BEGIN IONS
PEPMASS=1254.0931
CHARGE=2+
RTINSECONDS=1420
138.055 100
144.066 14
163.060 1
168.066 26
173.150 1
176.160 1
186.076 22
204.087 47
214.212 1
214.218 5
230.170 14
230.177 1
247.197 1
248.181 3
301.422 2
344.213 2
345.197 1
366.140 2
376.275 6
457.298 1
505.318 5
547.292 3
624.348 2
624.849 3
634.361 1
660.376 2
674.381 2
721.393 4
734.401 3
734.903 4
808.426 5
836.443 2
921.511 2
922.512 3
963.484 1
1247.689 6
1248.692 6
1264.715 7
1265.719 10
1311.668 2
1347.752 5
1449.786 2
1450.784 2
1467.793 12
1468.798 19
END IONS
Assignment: (+229.16)-NISSEEK(+229.16) with an N-glycan of about 1241 Da, composition not settled, taking the precursor as the M+1 isotope peak
Probability: 0.90
Also possible: -
Peak annotations: {"138.055": "ox HexNAc fragment", "144.066": "ox HexNAc fragment", "168.066": "ox HexNAc-2H2O", "186.076": "ox HexNAc-H2O", "204.087": "ox HexNAc", "230.170": "intact tag", "344.213": "b1", "366.140": "ox HexHexNAc", "376.275": "y1", "457.298": "b2", "505.318": "y2", "634.361": "y3", "721.393": "y4", "734.401": "Y1(2+)", "734.903": "Y1(2+) isotope", "808.426": "y5", "921.511": "y6", "1264.715": "Y0", "1265.719": "Y0 isotope", "1467.793": "Y1", "1468.798": "Y1 isotope"}

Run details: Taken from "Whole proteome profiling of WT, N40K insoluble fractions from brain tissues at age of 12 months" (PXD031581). Sample source (organism): Mus musculus. Insoluble proteome of hippocampus from 12-month-old wild-type and N40K transgenic mice (splicing-related Alzheimer's disease model) was profiled to find protein changes in insoluble fractions. Samples were TMT-multiplexed and fractionated by basic pH reverse-phase chromatography before LC-MS/MS. Conditions of this sample: run type: fraction series; material: hippocampus; time: 12 months of age; extract: RIPA-insoluble fraction (8 M urea, 2% SDS); tmt mix: wild type and N40K transgenic; fraction: 28. Peptides were produced with trypsin as the protease. Instrument = Q Exactive HF; fragmentation = HCD.